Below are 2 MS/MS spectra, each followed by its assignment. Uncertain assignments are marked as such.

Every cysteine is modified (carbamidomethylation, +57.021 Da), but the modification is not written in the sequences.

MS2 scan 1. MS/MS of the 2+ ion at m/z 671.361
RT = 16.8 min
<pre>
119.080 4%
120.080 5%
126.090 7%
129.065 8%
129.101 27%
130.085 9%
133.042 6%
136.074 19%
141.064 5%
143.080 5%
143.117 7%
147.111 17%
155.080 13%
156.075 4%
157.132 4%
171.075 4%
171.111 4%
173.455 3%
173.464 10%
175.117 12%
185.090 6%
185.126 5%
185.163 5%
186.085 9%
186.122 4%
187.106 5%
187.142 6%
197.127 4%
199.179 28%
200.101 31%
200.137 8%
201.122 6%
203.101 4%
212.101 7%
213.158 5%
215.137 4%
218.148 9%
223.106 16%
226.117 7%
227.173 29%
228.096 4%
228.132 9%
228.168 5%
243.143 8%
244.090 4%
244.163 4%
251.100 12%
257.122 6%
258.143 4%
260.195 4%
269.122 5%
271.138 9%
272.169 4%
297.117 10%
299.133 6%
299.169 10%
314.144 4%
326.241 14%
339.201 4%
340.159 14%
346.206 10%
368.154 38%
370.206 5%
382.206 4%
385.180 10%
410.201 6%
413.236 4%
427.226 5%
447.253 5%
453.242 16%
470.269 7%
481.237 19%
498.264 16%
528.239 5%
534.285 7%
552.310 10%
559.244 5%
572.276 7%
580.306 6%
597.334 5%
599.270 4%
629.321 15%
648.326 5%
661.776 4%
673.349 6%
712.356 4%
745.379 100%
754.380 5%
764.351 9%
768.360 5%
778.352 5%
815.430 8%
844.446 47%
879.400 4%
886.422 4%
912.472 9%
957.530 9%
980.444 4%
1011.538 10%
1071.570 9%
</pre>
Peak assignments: y1-H2O 129.101; y1-NH3 130.085; b2 143.080; y1 147.111; a3 186.122; internal AAG 200.101; y2-H2O 200.137; y2-NH3 201.122; y2 218.148; a4 243.143; b4 271.138; internal PNS 299.133; internal AAGN 314.144; y4 346.206; b5-NH3 368.154; b5 385.180; y5 447.253; a6 470.269; b6-NH3 481.237; b6 498.264; internal PNSTGA 528.239; y6 534.285; b7-NH3 580.306; b7 597.334; y7 648.326; y8 745.379; y9 844.446; y10 957.530; y11 1071.570
Call: AAAGNIVPNSTGAAK
How sure: more likely than not, 75%
Next best: other - less likely, 25%
Observed mass: 1340.707 Da

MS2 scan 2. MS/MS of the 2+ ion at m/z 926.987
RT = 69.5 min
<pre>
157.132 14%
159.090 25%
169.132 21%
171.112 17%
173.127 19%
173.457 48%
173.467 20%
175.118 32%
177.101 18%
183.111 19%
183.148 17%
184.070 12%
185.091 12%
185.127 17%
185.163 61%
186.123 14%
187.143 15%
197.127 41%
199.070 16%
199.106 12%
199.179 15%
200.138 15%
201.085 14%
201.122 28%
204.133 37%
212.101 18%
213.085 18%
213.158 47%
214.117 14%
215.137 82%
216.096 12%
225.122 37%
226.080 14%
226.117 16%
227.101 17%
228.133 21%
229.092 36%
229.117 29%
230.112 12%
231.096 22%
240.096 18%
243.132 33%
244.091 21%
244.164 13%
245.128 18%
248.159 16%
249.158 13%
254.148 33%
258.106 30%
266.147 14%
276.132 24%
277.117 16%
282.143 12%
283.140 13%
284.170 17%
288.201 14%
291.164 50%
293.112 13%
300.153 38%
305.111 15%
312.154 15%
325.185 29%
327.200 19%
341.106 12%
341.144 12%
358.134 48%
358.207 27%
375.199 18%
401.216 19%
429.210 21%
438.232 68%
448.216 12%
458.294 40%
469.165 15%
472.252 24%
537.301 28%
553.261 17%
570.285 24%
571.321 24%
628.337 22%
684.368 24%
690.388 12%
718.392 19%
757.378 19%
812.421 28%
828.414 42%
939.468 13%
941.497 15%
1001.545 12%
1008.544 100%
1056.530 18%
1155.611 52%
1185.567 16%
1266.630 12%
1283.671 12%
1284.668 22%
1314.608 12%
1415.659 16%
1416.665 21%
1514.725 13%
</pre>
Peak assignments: a2 185.163; y2-H2O 186.123; y2 204.133; b2 213.158; y3 291.164; internal PVQ 325.185; b3 327.200; internal NNE 358.134; internal VQF 375.199; y4 438.232; internal QFPV 472.252; y5 537.301; b5-NH3 553.261; b5 570.285; internal PVQFV 571.321; y6 684.368; internal PVQFVF 718.392; y7 812.421; y9 1008.544; y10 1155.611; y11 1283.671
Call: IVNNEQFPVQFVFSGK
How sure: more likely than not, 75%
Next best: other - less likely, 25%
Observed mass: 1851.959 Da

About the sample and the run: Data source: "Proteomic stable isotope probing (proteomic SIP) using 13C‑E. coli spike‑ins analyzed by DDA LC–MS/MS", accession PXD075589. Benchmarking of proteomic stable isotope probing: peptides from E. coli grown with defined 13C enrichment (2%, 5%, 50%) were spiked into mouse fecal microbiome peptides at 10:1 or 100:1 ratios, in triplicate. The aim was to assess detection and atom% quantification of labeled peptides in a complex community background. Sample conditions: organism: mouse gut microbiome with Escherichia coli spike-in; material: feces peptides spiked with E. coli peptides; treatment: 13C-labeled E. coli peptide spike-in; dose: 50 atom% 13C. The proteins were cleaved with trypsin. Setup: Orbitrap Fusion, HCD.